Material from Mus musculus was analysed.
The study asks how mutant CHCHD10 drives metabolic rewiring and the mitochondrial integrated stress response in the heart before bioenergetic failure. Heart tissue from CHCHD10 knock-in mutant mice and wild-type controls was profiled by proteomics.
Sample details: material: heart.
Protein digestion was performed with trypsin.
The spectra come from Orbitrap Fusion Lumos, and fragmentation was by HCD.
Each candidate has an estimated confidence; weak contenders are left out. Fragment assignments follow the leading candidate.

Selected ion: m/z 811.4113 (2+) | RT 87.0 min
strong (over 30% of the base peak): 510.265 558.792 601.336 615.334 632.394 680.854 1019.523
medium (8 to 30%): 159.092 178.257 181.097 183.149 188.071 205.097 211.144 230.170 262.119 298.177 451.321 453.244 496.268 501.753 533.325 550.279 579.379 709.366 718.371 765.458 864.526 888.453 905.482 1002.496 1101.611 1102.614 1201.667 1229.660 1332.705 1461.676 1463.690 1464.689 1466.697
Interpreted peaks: 159.092 = imm W; 183.149 = internal PL-CO; 205.097 = y1; 211.144 = internal PL; 262.119 = y2; 501.753 = b5-NH3²⁺; 510.265 = b5²⁺; 550.279 = b6-NH3²⁺; 558.792 = b6²⁺; 615.334 = b7²⁺; 680.854 = b8²⁺; 709.366 = b9²⁺; 888.453 = b4-NH3; 905.482 = b4; 1002.496 = b5-NH3; 1019.523 = b5; 1201.667 = a7; 1229.660 = b7
Assignment: [TMTpro]-ERWENPLMGW
Estimated confidence: 0.98
Mods: a TMTpro tag on the N-terminus
Molecular formula: C68[13C]7H109N17[15N]2O19S
Explained intensity: 56%
Cleavages seen: 6 of 9
Protein: NADH dehydrogenase [ubiquinone] iron-sulfur protein 4, mitochondrial (Ndufs4, Q9CXZ1)
Residues: 105-114
Observed mass: 1620.808 Da
Peptide ends: one end was not made by the enzyme
Stretches of unproven order: E1-E4